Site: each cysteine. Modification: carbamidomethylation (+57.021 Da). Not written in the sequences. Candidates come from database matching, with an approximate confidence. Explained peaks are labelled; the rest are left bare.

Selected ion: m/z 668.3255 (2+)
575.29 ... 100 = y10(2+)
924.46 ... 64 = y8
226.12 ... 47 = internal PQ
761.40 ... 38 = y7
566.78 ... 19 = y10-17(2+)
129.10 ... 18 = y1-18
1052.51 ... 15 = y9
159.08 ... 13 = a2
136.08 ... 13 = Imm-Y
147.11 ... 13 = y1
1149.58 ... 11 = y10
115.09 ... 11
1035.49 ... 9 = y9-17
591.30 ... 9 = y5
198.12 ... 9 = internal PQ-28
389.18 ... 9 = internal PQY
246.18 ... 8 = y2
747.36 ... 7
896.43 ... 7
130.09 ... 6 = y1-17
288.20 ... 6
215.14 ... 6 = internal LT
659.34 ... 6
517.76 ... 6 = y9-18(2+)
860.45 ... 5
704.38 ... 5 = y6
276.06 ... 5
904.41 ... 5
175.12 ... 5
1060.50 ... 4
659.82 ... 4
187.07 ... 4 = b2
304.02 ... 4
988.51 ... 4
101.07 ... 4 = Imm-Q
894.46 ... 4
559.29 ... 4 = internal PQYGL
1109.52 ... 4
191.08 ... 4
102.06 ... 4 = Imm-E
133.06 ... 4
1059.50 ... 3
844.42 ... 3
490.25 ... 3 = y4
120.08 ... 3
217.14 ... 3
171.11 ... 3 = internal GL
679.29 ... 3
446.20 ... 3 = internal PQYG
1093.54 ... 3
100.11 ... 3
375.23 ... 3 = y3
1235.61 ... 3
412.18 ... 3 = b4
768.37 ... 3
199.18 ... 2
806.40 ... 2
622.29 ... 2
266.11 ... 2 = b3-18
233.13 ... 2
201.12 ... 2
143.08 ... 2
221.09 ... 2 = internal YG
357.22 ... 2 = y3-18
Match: DAPQYGLTDEVK 99%
Formula: C58H90N14O22; Monoisotopic mass: 1334.6354 Da; Mass error: +0.8 ppm; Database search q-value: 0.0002; Neutral mass: 1334.636 Da; Order not fixed by the main ion series: D1-A2

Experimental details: The protein sample was treated with trypsin for digestion. Mass spectrometer Q Exactive HF, fragmentation HCD.